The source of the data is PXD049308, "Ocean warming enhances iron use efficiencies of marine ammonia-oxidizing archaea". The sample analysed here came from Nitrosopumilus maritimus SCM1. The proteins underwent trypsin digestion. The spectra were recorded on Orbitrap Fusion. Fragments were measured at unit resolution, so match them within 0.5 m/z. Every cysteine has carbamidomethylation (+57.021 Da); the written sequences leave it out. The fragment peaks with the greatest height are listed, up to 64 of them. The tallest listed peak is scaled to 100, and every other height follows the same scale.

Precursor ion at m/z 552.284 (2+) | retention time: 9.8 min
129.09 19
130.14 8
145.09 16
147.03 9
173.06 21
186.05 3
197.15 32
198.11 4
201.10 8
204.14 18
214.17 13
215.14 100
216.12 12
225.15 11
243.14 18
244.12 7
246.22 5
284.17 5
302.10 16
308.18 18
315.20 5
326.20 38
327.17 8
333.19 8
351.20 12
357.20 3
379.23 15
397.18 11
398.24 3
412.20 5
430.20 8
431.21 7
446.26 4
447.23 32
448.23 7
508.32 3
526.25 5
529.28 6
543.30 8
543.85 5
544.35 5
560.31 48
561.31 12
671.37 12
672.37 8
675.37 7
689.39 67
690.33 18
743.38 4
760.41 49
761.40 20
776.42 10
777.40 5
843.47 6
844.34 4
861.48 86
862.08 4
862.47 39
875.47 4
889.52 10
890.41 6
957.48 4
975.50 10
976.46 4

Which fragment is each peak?
129.09 = y_1-H2O | 147.03 = y_1 | 186.05 = y_2-H2O | 204.14 = y_2 | 215.14 = a_2 | 225.15 = b_2-H2O | 243.14 = b_2 | 315.20 = y_3-H2O | 326.20 = b_3-H2O | 333.19 = y_3 | 397.18 = b_4-H2O | 430.20 = y_4-NH3 | 447.23 = y_4 | 448.23 = y_4 13C | 526.25 = b_5-H2O | 560.31 = y_5 | 561.31 = y_5 13C | 671.37 = y_6-H2O | 689.39 = y_6 | 690.33 = y_6 13C | 760.41 = y_7 | 761.40 = y_7 13C | 843.47 = y_8-H2O | 861.48 = y_8

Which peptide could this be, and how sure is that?
1) EITAEINEGK, 0.99

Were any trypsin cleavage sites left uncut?
No missed cleavages.

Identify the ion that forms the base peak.
m/z 215.14 is a_2: the first 2 residues (EI), charge 1+, minus CO.

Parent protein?
Large ribosomal subunit protein uL11 (rpl11, A9A582), residues 144 to 153.

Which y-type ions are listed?
y1, y2, y3, y4, y5, y6, y7 and y8.